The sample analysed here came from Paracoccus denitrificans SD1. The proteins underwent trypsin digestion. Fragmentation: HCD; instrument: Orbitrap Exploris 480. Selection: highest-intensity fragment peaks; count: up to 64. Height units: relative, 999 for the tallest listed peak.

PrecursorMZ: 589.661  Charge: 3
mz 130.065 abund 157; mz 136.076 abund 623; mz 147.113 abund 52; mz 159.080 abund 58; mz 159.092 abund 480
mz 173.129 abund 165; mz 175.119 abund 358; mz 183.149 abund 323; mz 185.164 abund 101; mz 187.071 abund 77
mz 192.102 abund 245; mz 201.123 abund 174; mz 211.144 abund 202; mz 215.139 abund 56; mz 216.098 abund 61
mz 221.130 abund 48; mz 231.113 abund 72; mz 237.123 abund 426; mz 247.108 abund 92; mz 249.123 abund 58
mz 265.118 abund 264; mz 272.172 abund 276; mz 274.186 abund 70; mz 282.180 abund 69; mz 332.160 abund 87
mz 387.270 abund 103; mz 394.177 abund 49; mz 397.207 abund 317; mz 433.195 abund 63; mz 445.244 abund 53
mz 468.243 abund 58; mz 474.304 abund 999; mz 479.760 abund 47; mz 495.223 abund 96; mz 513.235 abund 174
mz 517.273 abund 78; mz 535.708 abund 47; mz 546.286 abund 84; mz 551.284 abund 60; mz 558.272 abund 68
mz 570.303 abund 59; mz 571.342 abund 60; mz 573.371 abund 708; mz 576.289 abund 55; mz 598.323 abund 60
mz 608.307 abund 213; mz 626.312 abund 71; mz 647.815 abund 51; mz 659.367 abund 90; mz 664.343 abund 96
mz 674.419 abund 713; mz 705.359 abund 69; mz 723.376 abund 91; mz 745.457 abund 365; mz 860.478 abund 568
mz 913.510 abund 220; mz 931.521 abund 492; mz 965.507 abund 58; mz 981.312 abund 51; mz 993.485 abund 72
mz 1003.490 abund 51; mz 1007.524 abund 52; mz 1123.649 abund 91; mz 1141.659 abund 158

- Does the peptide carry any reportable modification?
  None to report.

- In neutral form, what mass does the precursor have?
  1765.961 Da, found by subtracting 1.00728 from the m/z and multiplying the difference by 3.

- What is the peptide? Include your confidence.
  YTFTLPIADATVSLVR (0.99)

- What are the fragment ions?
  474.304 is y4, 674.419 is y6, 573.371 is y5, 136.076 is Y immonium, 860.478 is y8, 931.521 is y9, 237.123 is a2, 745.457 is y7, 175.119 is y1, 183.149 is internal LP-CO, 397.207 is internal PIAD, 265.118 is b2, 913.510 is y9-H2O, 608.307 is b5-H2O, 211.144 is internal LP, 513.235 is b4, 201.123 is internal TV, 173.129 is internal TV-CO, 1141.659 is y11, 387.270 is y3, 495.223 is b4-H2O, 247.108 is b2-H2O, 723.376 is b6, 1123.649 is y11-H2O, 187.071 is internal AD, 231.113 is internal TF-H2O, 626.312 is b5, 274.186 is y2, 282.180 is internal PIA, 705.359 is b6-H2O, 598.323 is a5, 249.123 is internal TF, 468.243 is internal PIADA, 215.139 is internal TL, 394.177 is b3-H2O, 221.130 is internal TF-CO

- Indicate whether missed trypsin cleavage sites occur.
  Zero.

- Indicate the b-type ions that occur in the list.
  b2, b4, b5 and b6.

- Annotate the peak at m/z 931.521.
  The ion at m/z 931.521 is y9, corresponding to the last 9 residues (ADATVSLVR), charge 1+.